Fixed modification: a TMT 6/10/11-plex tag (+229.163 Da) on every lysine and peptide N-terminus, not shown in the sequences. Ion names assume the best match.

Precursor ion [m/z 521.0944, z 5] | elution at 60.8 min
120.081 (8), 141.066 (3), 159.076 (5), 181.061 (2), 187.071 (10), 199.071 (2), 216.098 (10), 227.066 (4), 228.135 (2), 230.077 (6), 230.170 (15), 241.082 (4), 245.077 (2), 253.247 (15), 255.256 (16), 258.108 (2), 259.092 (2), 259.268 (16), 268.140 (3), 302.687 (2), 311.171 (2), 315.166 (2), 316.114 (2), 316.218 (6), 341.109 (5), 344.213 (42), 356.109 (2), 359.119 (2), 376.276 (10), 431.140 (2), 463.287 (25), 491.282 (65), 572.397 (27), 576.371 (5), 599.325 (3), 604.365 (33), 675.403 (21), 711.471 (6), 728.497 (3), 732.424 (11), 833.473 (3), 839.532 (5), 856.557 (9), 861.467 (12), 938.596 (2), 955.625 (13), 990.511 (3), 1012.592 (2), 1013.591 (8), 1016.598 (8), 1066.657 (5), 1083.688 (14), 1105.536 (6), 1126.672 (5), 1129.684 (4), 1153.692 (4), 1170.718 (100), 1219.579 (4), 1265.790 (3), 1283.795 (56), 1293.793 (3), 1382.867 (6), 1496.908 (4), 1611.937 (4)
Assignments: 376.276: y1 +K; 572.397: y3 +PV; 728.497: y4 +R; 856.557: y5 +Q; 955.625: y6 +V; 1083.688: y7 +Q; 1170.718: y8 +S; 1283.795: y9 +I; 1382.867: y10 +V; 1496.908: y11 +N; 1611.937: y12 +D; 344.213: b1 +N; 491.282: b2 +F; 604.365: b3 +L; 675.403: b4 +A; 732.424: b5 +G; 861.467: b6 +E; 990.511: b7 +E; 1105.536: b8 +D; 1219.579: b9 +N; 711.471: y4-NH3; 839.532: y5-NH3; 938.596: y6-NH3; 1066.657: y7-NH3; 1153.692: y8-NH3; 1265.790: y9-H2O; 316.218: a1; 463.287: a2; 576.371: a3; 833.473: a6; 159.076: internal-GE-CO; 187.071: internal-GE; 216.098: internal-SQ; 227.066: internal-ED-H2O; 228.135: internal-QV; 230.077: internal-DN; 241.082: internal-EE-H2O; 245.077: internal-ED; 258.108: internal-AGE; 259.092: internal-EE; 315.166: internal-SQV; 316.114: internal-GEE; 341.109: internal-EDN-H2O; 359.119: internal-EDN; 431.140: internal-GEED; 120.081: Imm-F; 230.170: tag ion
Sequence: NFLAGEEDNVISQVQRPVK, 0.99
PTMs: only the fixed ones
Molecular formula: C109[13C]8H191N29[15N]2O35
Mass error: +1.1 ppm
Backbone bonds with an ion: 17 of 18
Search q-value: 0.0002
Species: Pisum sativum
Residues the ladder does not order: P17-V18

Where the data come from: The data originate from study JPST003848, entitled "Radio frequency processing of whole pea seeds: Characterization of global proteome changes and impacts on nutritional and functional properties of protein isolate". The analysed material came from Lathyrus oleraceus subsp. oleraceus. Experimental condition: material: seed protein isolate. Proteins were proteolysed with trypsin. Spectra from Q Exactive.